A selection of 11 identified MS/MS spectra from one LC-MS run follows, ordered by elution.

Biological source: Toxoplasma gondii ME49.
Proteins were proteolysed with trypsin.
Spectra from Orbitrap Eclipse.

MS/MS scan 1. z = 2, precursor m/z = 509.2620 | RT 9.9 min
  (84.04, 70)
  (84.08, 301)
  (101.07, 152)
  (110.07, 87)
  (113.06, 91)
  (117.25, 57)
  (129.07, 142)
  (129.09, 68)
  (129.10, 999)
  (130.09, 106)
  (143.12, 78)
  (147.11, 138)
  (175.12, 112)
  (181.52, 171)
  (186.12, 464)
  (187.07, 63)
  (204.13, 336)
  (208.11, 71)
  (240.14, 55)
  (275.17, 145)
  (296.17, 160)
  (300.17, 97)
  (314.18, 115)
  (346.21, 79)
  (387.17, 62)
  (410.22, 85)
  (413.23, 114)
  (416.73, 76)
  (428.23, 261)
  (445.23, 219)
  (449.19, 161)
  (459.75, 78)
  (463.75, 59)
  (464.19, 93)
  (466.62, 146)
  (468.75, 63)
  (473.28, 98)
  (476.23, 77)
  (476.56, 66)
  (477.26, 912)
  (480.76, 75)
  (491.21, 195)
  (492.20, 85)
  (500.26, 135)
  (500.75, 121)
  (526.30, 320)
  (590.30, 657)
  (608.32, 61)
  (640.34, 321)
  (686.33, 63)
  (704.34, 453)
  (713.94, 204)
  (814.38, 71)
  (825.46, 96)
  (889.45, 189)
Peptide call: GAGKNPM(ox)AAGK, 99%
PTMs: oxidation on M7
Precursor error: +2.1 ppm
From protein: Uncharacterized protein (TGME49_315610, A0A125YNL3)
Organism: Toxoplasma gondii
Assigned peaks: y1 (147.11), y2 (204.13), y3 (275.17), y4 (346.21), y6 (590.30), y7 (704.34), y8++ (416.73), y9++ (445.23), b2 (129.07), b4 (314.18), b5 (428.23), y1-H2O (129.10), y1-NH3 (130.09), y2-H2O (186.12), y6-CH4SO (526.30), y7-CH4SO (640.34), y9-CH4SO (825.46), y9-CH4SO++ (413.23), b4-H2O (296.17), b5-H2O (410.22), b7-CH4SO (608.32), a2 (101.07), precursor-CH4SO++ (477.26), precursor-H2O++ (500.26), precursor-NH3++ (500.75), int(GKN) (300.17), int(PM(ox)AA) (387.17), imm. K-NH3 (84.08)

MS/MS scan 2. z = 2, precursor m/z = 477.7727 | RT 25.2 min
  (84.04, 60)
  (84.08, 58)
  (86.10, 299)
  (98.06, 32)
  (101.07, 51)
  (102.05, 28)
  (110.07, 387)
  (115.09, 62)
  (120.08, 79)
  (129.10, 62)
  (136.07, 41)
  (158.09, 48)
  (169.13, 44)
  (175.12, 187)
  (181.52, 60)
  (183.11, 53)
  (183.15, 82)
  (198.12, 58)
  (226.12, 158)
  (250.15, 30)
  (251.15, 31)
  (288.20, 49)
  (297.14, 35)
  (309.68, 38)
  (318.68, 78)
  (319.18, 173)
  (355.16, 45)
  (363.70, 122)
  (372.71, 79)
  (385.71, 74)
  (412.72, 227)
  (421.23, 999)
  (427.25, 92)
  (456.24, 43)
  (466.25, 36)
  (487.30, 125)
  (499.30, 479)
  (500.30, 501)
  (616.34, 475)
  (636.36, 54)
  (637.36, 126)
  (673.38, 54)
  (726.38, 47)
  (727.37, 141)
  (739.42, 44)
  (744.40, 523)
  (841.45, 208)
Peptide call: LPQEAQIR, 99%
PTMs: none
Precursor error: +1.5 ppm
From protein: Uncharacterized protein (TGME49_227000, S8F125)
Organism: Toxoplasma gondii
Assigned peaks: y1 (175.12), y2 (288.20), y4 (487.30), y5 (616.34), y6 (744.40), y7 (841.45), y7++ (421.23), y1-NH3 (158.09), y6-NH3 (727.37), y6-H2O++ (363.70), y7-NH3++ (412.72), a2 (183.15), int(PQ-CO) (198.12), int(PQ) (226.12), int(PQE) (355.16), imm. E-H2O (84.04), imm. L/I (86.10), imm. Q (101.07), imm. E (102.05)

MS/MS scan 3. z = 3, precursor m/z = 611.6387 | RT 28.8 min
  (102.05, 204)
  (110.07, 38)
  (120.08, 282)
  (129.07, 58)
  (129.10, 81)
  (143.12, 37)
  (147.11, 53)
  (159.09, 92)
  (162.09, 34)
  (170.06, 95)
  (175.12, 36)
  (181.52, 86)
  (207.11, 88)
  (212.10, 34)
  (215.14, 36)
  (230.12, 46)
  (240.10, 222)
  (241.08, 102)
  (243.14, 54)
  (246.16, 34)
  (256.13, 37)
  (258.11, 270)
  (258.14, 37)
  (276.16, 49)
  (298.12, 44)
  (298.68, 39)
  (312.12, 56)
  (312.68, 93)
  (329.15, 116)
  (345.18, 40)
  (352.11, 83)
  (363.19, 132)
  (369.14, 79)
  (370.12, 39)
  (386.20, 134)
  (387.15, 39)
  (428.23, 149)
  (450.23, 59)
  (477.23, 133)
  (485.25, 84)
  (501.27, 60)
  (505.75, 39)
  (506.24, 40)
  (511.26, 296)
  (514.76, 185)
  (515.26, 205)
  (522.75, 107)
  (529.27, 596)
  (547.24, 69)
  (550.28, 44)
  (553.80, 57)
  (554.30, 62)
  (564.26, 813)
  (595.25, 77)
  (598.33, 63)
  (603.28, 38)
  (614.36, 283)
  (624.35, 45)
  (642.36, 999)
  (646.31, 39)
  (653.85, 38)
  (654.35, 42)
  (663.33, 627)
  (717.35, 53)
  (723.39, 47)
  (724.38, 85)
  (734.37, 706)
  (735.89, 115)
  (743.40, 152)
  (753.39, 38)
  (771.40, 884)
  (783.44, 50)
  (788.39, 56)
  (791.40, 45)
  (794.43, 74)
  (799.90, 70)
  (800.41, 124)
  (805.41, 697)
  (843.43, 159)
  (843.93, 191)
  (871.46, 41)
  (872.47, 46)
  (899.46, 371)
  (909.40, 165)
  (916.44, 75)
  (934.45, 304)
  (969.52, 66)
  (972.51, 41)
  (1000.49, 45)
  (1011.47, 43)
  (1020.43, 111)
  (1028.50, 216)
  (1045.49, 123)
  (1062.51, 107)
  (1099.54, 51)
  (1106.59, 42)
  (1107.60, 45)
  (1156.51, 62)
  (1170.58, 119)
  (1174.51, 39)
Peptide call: RGDVTIEQEAAVSNSEK, 99%
PTMs: none
Precursor error: +1.7 ppm
From protein: Uncharacterized protein (TGME49_272520, S8F506)
Organism: Toxoplasma gondii
Assigned peaks: y1 (147.11), y2 (276.16), y3 (363.19), y4 (477.23), y5 (564.26), y6 (663.33), y7 (734.37), y8 (805.41), y9 (934.45), y10 (1062.51), b3 (329.15), b4 (428.23), b5 (529.27), b6 (642.36), b7 (771.40), b7++ (386.20), b8 (899.46), b8++ (450.23), b9 (1028.50), b9++ (514.76), b10 (1099.54), b10++ (550.28), b11 (1170.58), y1-H2O (129.10), y3-H2O (345.18), y4-H2O++ (230.12), y5-NH3 (547.24), y7-NH3 (717.35), y9-H2O (916.44), y10-NH3 (1045.49), y10-H2O++ (522.75), b5-H2O (511.26), b5-H2O++ (256.13), b6-H2O (624.35), b6-H2O++ (312.68), b7-H2O (753.39), b9-NH3 (1011.47), b9-H2O++ (505.75), b9-NH3++ (506.24), a6 (614.36), a7 (743.40), a8 (871.46), int(TI) (215.14), int(EQ-H2O) (240.10), int(IE) (243.14), int(EQ) (258.11), int(EQE-H2O) (369.14), int(EQE) (387.15), imm. E (102.05), b9++ isotope (515.26), a8 isotope (872.47)

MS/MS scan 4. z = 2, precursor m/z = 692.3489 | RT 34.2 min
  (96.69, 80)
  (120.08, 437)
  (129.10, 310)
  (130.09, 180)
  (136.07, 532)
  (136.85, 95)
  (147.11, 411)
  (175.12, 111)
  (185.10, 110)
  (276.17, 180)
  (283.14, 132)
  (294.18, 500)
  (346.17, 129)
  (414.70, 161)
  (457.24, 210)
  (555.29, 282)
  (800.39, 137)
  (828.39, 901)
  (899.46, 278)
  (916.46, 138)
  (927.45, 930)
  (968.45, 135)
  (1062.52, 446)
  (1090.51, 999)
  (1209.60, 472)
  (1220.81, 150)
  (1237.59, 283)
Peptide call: VRSPDGSEVYFK, 90%
PTMs: none
Precursor error: +0.2 ppm
From protein: Small ubiquitin family modifier, putative (TGME49_266460, A0A125YUS8)
Organism: Toxoplasma gondii
Assigned peaks: y1 (147.11), y2 (294.18), y3 (457.24), b5 (555.29), b8 (828.39), b8++ (414.70), b9 (927.45), b10 (1090.51), b11 (1237.59), y1-H2O (129.10), y1-NH3 (130.09), y2-H2O (276.17), a8 (800.39), a9 (899.46), a10 (1062.52), a11 (1209.60), imm. F (120.08), imm. Y (136.07)

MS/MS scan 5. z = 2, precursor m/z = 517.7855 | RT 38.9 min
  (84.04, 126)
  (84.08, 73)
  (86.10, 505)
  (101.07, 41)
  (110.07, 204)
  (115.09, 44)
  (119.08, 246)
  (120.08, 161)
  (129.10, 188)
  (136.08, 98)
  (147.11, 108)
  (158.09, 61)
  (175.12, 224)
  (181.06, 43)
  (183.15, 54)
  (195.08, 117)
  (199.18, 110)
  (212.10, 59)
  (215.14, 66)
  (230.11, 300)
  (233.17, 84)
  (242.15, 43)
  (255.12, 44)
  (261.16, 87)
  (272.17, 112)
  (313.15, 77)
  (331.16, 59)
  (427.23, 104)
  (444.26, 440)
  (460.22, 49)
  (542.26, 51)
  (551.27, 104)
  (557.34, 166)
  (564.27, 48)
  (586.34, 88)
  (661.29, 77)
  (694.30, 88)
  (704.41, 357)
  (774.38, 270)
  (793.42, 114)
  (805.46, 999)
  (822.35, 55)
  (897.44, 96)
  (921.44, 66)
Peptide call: TQTFLPATR, 99%
PTMs: none
Precursor error: +0.8 ppm
From protein: ribonuclease H (TGME49_220450, S8GRD1)
Organism: Toxoplasma gondii
Assigned peaks: y1 (175.12), y4 (444.26), y5 (557.34), y6 (704.41), y7 (805.46), b2 (230.11), b3 (331.16), y1-NH3 (158.09), y4-NH3 (427.23), b2-H2O (212.10), b3-H2O (313.15), b4-H2O (460.22), int(FL-CO) (233.17), int(FL) (261.16), imm. Q-NH3 (84.04), imm. L/I (86.10), imm. Q (101.07), imm. F (120.08)

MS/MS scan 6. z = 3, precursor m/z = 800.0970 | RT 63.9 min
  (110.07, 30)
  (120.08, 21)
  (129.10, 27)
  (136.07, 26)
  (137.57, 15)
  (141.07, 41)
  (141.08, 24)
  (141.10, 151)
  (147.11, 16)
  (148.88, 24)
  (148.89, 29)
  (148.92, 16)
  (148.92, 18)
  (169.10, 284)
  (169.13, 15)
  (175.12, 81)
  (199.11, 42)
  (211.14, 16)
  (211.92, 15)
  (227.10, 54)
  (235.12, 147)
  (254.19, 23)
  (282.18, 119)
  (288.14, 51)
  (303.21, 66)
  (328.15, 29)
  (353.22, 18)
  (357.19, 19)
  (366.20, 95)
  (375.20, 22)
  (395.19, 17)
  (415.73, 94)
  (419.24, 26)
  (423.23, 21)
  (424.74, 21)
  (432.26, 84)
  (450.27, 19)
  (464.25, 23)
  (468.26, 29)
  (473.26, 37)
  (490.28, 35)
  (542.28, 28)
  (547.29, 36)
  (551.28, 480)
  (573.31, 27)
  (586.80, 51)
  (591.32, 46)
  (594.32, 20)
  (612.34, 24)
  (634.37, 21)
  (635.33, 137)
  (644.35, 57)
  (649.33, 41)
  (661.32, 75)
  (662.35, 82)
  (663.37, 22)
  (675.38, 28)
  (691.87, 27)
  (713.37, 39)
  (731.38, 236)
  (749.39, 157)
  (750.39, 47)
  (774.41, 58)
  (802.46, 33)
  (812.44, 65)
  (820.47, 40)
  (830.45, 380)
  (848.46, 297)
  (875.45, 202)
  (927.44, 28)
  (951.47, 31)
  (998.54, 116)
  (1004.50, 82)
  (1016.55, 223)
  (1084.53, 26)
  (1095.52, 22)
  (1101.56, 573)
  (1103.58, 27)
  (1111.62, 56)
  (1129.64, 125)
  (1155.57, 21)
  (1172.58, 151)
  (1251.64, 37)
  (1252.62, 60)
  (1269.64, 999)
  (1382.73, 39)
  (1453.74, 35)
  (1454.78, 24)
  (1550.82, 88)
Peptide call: HPAIATASVPALPAPETLNDEKR, 99%
PTMs: none
Precursor error: +1.6 ppm
From protein: Transmembrane protein (TGME49_311230, A0A125YPQ0)
Organism: Toxoplasma gondii
Assigned peaks: y1 (175.12), y2 (303.21), y3 (432.26), y4 (547.29), y5 (661.32), y6 (774.41), y7 (875.45), y8 (1004.50), y9 (1101.56), y9++ (551.28), y10 (1172.58), y10++ (586.80), y11 (1269.64), y11++ (635.33), y12 (1382.73), y12++ (691.87), y14 (1550.82), b2 (235.12), b4 (419.24), b5 (490.28), b6 (591.32), b7 (662.35), b8 (749.39), b8++ (375.20), b9 (848.46), b9++ (424.74), b10++ (473.26), b11 (1016.55), b12 (1129.64), y9-NH3 (1084.53), y9-H2O++ (542.28), y10-NH3 (1155.57), y11-H2O (1251.64), y11-NH3 (1252.62), b3-H2O (288.14), b6-H2O (573.31), b7-H2O (644.35), b8-H2O (731.38), b8-H2O++ (366.20), b9-H2O (830.45), b9-H2O++ (415.73), b10-H2O++ (464.25), b11-H2O (998.54), b12-H2O (1111.62), b22-H2O++ (1103.58), a7 (634.37), a9 (820.47), int(PA-CO) (141.10), int(PA) (169.10), int(PE-CO) (199.11), int(LP) (211.14), int(PE) (227.10), int(PAI) (282.18), int(PET) (328.15), int(PAIA) (353.22), int(PAPE) (395.19), int(PALPA) (450.27), imm. H (110.07)

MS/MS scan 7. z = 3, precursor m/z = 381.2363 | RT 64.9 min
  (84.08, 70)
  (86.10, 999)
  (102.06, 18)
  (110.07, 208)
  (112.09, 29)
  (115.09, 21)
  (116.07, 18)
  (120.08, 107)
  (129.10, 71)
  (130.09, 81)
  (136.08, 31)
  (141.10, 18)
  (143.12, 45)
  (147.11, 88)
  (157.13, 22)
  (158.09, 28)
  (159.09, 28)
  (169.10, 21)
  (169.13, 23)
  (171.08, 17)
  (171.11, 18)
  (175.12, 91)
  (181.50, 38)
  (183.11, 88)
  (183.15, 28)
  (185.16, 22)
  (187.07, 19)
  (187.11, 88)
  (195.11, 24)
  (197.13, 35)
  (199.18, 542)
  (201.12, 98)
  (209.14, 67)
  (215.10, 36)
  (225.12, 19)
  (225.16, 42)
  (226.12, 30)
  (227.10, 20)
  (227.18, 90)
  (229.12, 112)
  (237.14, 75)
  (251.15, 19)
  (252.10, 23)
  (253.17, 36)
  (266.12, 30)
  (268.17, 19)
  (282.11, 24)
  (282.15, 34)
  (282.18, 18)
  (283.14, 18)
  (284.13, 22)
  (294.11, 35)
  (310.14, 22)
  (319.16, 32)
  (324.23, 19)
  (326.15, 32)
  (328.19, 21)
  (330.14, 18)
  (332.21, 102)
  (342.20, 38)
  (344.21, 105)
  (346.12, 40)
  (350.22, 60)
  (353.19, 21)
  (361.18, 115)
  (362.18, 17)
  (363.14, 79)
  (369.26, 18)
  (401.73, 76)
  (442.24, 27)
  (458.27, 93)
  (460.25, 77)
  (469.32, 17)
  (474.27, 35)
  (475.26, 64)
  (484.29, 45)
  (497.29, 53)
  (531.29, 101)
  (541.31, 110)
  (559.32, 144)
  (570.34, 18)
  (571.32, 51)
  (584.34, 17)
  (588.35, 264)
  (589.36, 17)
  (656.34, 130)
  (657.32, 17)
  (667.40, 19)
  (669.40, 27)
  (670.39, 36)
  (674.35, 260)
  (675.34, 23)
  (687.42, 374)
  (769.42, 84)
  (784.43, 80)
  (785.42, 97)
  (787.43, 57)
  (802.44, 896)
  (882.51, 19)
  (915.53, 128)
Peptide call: LLLDVIRGDK, 99%
PTMs: none
Precursor error: +0.4 ppm
From protein: Glucose-6-phosphate 1-dehydrogenase (TGME49_278830, A0A125YW58)
Organism: Toxoplasma gondii
Assigned peaks: y1 (147.11), y3 (319.16), y4 (475.26), y5 (588.35), y6 (687.42), y6++ (344.21), y7 (802.44), y7++ (401.73), y8 (915.53), y8++ (458.27), b2 (227.18), y1-H2O (129.10), y1-NH3 (130.09), y5-H2O (570.34), y5-NH3 (571.32), y6-H2O (669.40), y6-NH3 (670.39), y7-H2O (784.43), y7-NH3 (785.42), a2 (199.18), int(DV-CO) (187.11), int(LD-CO) (201.12), int(DV) (215.10), int(LD) (229.12), int(LDV) (328.19), int(LLD) (342.20), int(VIR) (369.26), int(IRGD) (442.24), int(DVIR) (484.29), imm. K-NH3 (84.08), imm. L/I (86.10), imm. R-NH3 (112.09)

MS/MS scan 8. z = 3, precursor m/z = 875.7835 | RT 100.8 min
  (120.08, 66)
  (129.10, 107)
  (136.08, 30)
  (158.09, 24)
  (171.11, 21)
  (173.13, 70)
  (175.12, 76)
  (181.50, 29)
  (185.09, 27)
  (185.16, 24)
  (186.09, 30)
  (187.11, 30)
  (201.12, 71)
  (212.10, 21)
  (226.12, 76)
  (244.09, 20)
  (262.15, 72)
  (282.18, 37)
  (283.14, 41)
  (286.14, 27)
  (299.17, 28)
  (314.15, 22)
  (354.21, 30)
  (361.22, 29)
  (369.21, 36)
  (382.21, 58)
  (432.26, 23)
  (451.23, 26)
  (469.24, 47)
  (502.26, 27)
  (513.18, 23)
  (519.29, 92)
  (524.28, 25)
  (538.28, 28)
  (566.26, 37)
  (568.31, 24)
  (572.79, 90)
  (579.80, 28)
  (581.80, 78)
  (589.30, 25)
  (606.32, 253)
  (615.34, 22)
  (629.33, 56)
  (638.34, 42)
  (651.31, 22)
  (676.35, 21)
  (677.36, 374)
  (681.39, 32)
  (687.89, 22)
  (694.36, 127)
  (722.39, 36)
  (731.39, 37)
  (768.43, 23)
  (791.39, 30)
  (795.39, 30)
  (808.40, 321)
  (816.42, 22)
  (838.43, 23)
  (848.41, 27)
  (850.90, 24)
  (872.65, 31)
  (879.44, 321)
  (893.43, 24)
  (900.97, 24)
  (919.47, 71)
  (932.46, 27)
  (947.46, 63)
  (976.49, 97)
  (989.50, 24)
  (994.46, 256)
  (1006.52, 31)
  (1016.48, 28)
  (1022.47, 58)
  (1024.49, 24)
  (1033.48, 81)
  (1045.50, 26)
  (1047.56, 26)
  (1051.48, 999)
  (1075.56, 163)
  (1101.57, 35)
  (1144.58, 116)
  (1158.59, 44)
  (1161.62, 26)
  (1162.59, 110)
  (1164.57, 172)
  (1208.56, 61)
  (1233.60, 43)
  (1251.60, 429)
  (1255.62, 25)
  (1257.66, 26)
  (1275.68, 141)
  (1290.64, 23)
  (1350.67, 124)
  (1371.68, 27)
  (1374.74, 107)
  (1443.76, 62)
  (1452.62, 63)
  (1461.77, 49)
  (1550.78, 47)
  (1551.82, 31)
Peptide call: KPSFFSPQGVSLVSLGDAMASSAVSR, 99%
PTMs: none
Precursor error: +0.7 ppm
From protein: Uncharacterized protein (TGME49_235420, S8GE84)
Organism: Toxoplasma gondii
Assigned peaks: y1 (175.12), y2 (262.15), y3 (361.22), y4 (432.26), y5 (519.29), y6 (606.32), y7 (677.36), y8 (808.40), y9 (879.44), y10 (994.46), y11 (1051.48), y12 (1164.57), y13 (1251.60), y14 (1350.67), y16 (1550.78), b6 (694.36), b8 (919.47), b9 (976.49), b10 (1075.56), b10++ (538.28), b11 (1162.59), b11++ (581.80), b12 (1275.68), b12++ (638.34), b13 (1374.74), b14 (1461.77), b14++ (731.39), y1-NH3 (158.09), y5-NH3 (502.26), y11-H2O (1033.48), y13-H2O (1233.60), y17-H2O++ (816.42), b6-H2O (676.35), b8-H2O++ (451.23), b11-H2O (1144.58), b11-H2O++ (572.79), b12-H2O (1257.66), b12-H2O++ (629.33), b14-H2O (1443.76), b14-H2O++ (722.39), b18-NH3++ (900.97), a10 (1047.56), int(LG) (171.11), int(SL-CO) (173.13), int(PS) (185.09), int(VS) (187.11), int(SL) (201.12), int(PQ) (226.12), int(GDA) (244.09), int(PQG) (283.14), int(LGD) (286.14), int(PQGV) (382.21), int(PQGVS) (469.24), int(PSFFS) (566.26), imm. F (120.08)
Likely interfering peptide: NALDEWEELAFEER/2 at m/z 875.90, with b2 (186.09), b3 (299.17), y5 (651.31), y7 (893.43), y8 (1022.47), y9 (1208.56), y11 (1452.62)

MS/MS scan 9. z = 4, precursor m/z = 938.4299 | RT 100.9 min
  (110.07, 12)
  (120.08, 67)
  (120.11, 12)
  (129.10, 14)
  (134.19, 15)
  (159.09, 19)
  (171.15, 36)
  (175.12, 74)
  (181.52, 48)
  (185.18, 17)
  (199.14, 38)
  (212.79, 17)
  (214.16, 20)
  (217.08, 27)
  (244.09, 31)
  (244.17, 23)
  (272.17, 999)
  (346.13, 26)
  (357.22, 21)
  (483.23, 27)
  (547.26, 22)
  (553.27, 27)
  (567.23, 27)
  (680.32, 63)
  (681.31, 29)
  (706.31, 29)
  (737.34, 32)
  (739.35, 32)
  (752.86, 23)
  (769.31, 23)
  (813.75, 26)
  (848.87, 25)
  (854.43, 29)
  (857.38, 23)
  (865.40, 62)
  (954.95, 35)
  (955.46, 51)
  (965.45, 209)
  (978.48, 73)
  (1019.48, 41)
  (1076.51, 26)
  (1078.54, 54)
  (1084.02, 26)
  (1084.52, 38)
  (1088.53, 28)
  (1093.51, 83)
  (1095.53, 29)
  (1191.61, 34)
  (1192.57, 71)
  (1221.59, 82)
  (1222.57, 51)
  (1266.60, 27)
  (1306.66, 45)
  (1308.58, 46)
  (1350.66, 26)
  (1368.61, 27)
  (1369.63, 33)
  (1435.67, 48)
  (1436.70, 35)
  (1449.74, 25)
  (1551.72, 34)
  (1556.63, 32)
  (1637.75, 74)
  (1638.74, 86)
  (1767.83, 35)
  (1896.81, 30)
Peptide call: ADHWGLGQLDQFSEEESDEDLIPEWPRPSDPR, 90%
PTMs: none
Precursor error: +0.9 ppm
From protein: Transmembrane protein (TGME49_216060, A0A125YJI6)
Organism: Toxoplasma gondii
Assigned peaks: y1 (175.12), y2 (272.17), y16++ (954.95), y17++ (1019.48), y18++ (1084.02), b5 (567.23), b6 (680.32), b7 (737.34), b8 (865.40), b9 (978.48), b10 (1093.51), b10++ (547.26), b11 (1221.59), b12 (1368.61), b15++ (857.38), y5-H2O (553.27), b15-NH3++ (848.87), int(SE) (217.08), int(DQ) (244.09), imm. H (110.07), imm. F (120.08), imm. W (159.09), y18++ isotope (1084.52), b12 isotope (1369.63)

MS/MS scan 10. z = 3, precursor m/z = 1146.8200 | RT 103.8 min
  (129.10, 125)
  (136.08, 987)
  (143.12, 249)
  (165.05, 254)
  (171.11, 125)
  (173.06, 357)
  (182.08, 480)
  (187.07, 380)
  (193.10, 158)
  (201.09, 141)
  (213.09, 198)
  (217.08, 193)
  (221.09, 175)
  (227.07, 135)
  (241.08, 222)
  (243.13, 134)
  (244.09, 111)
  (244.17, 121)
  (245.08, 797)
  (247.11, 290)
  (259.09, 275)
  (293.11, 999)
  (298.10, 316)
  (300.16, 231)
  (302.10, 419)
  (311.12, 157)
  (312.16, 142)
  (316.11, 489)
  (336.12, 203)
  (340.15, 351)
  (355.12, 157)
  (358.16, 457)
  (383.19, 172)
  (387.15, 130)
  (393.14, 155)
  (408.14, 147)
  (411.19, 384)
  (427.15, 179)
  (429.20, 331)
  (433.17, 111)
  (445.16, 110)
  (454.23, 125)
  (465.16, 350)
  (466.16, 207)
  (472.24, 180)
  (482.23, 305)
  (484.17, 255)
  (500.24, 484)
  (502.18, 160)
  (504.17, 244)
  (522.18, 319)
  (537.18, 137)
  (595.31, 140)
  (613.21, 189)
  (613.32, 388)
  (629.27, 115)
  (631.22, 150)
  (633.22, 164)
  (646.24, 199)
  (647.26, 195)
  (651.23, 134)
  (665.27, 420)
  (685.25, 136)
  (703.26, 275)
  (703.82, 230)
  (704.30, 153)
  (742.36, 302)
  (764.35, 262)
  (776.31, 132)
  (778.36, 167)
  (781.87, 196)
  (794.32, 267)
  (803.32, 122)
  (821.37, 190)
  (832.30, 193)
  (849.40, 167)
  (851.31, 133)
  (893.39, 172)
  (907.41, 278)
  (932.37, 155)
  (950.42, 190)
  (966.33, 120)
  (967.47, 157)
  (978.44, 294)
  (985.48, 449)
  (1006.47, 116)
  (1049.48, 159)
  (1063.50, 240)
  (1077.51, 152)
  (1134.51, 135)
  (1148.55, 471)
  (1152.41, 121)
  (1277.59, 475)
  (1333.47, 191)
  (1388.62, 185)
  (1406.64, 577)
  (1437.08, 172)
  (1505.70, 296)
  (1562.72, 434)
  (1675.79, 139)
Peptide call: EDLAALEKDYEEVGIETAEGEGEEEGYGDEY, 99%
PTMs: none
Precursor error: +1.8 ppm
From protein: Tubulin alpha chain (P10873)
Organism: Toxoplasma gondii
Assigned peaks: y1 (182.08), y2 (311.12), y5 (646.24), y6 (703.26), y7 (832.30), y12 (1333.47), b2 (245.08), b3 (358.16), b4 (429.20), b5 (500.24), b6 (613.32), b7 (742.36), b9 (985.48), b10 (1148.55), b11 (1277.59), b12 (1406.64), b12++ (703.82), b13 (1505.70), b14 (1562.72), b14++ (781.87), y2-H2O (293.11), y3-H2O (408.14), y4-H2O (465.16), y6-H2O (685.25), b2-H2O (227.07), b3-H2O (340.15), b4-H2O (411.19), b5-H2O (482.23), b6-H2O (595.31), b9-H2O (967.47), b12-H2O (1388.62), a2 (217.08), a5 (472.24), int(GI-CO) (143.12), int(GI) (171.11), int(GD) (173.06), int(EG) (187.07), int(GY-CO) (193.10), int(AE) (201.09), int(GY) (221.09), int(EE-H2O) (241.08), int(LE) (243.13), int(GEG) (244.09), int(EE) (259.09), int(EGE-H2O) (298.10), int(DLA) (300.16), int(GDE) (302.10), int(EGE) (316.11), int(YGD) (336.12), int(AEGE) (387.15), int(GYGD) (393.14), int(EGEE) (445.16), int(DYEE) (537.18), imm. Y (136.08)

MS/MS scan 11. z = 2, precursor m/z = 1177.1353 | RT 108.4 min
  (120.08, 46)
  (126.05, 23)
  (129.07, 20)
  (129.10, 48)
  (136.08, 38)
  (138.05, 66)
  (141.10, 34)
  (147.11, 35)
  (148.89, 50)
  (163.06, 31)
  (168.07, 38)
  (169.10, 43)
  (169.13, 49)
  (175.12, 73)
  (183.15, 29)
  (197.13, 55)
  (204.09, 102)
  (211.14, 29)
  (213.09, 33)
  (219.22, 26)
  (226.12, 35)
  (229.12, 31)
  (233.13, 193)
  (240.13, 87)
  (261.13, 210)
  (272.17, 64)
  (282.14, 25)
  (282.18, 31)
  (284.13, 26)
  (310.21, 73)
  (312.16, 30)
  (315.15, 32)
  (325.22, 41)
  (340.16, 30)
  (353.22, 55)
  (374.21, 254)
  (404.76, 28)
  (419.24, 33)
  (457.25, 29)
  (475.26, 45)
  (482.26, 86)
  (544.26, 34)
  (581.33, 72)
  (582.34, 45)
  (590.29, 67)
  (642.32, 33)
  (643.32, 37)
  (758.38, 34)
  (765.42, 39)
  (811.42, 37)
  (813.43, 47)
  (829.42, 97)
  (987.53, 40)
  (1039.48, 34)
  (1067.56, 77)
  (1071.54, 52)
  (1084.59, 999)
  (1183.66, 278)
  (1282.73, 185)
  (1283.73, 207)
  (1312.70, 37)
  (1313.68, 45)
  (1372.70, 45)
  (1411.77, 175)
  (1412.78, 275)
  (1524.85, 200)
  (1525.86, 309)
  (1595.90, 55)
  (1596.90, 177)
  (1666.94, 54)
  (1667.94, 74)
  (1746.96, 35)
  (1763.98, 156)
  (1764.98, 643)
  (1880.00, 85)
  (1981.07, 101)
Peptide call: M(ox)LLTDPAALEVVPGGQVLNFPR, 99%
PTMs: oxidation on M1
Precursor error: +2.1 ppm
From protein: Transmembrane protein (TGME49_245610, S8G007)
Organism: Toxoplasma gondii
Assigned peaks: y1 (175.12), y2 (272.17), y3 (419.24), y9 (987.53), y10 (1084.59), y11 (1183.66), y12 (1282.73), y13 (1411.77), y14 (1524.85), y15 (1595.90), y16 (1666.94), y17 (1763.98), b2 (261.13), b3 (374.21), b4 (475.26), b5 (590.29), b7 (758.38), b8 (829.42), b10 (1071.54), y10-NH3 (1067.56), y17-NH3 (1746.96), b2-CH4SO (197.13), b3-CH4SO (310.21), b4-H2O (457.25), b8-CH4SO (765.42), a2 (233.13), int(PA-CO) (141.10), int(PA) (169.10), int(DP) (213.09), int(EV) (229.12), int(PAA) (240.13), int(DPA) (284.13), int(PAAL) (353.22), int(PAALE) (482.26), int(PAALEV) (581.33), imm. F (120.08), y12 isotope (1283.73), y13 isotope (1412.78), y14 isotope (1525.86), y16 isotope (1667.94)